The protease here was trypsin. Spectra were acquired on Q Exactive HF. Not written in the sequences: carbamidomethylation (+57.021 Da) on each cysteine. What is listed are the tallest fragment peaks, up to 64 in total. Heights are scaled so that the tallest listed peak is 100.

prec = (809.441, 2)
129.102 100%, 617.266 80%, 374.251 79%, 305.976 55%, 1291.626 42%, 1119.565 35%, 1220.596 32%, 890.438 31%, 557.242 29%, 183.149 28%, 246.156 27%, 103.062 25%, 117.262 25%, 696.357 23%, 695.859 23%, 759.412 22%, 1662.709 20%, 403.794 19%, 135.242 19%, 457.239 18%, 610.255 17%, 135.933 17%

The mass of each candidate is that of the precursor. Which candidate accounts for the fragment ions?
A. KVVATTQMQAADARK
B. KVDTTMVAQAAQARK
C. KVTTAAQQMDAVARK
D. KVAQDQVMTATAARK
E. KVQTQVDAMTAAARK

Answer: A, KVVATTQMQAADARK. Matched b and y ions per candidate: 7 for A, 2 for B, 2 for C, 2 for D and 2 for E.

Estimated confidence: high, 99%
Fragment ions:
mz,ion
129.102,y1-H2O
374.251,y3
695.859,y13++
696.357,y13++ isotope
759.412,y7
890.438,y8
1119.565,y10
1220.596,y11
1291.626,y12